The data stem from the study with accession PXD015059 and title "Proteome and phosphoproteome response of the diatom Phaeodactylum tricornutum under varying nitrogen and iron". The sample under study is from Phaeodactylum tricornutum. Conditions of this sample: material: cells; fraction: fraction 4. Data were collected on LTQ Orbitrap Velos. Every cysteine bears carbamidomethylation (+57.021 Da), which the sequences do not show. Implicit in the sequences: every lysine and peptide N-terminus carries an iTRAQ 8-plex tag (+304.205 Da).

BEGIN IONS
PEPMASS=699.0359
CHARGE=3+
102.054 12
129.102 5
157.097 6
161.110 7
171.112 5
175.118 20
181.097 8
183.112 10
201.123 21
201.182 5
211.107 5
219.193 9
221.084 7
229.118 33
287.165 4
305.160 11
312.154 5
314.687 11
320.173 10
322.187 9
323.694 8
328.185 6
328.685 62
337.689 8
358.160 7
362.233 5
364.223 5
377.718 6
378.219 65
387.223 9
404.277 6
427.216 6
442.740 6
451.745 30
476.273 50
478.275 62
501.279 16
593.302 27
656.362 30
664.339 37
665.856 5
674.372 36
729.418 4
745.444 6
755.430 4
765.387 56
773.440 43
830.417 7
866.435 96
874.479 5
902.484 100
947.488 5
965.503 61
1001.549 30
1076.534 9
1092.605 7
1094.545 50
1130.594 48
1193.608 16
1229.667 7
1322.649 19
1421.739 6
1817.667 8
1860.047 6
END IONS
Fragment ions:
| m/z | ion |
|---|---|
| 102.054 | imm(E) |
| 129.102 | GV-CO internal |
| 157.097 | GV internal |
| 175.118 | y1 |
| 183.112 | TV-H2O internal |
| 201.123 | TV internal |
| 211.107 | VE-H2O internal |
| 229.118 | VE internal |
| 305.160 | y2-NH3 |
| 322.187 | y2 |
| 328.185 | VEV internal |
| 358.160 | EVE internal |
| 362.233 | b1 |
| 427.216 | PTVE internal |
| 476.273 | b2 |
| 478.275 | y4 |
| 593.302 | y5 |
| 656.362 | b4-H2O |
| 664.339 | y6 |
| 674.372 | b4 |
| 745.444 | a5 |
| 755.430 | b5-H2O |
| 765.387 | y7 |
| 773.440 | b5 |
| 866.435 | y8 |
| 874.479 | a6 |
| 902.484 | b6 |
| 947.488 | y9-H2O |
| 965.503 | y9 |
| 1001.549 | b7 |
| 1076.534 | y10-H2O |
| 1094.545 | y10 |
| 1130.594 | b8 |
| 1193.608 | y11 |
| 1229.667 | b9 |
| 1322.649 | y12 |
Suggested sequence: GNPTVEVEVTTADGVFR
Posterior probability: 99%
Formula: C84[13C]7H147N24[15N]O31; Theoretical neutral mass: 2094.0900 Da; Mass error: -2.0 ppm; Intensity explained: 74%; Bonds covered: 14 of 16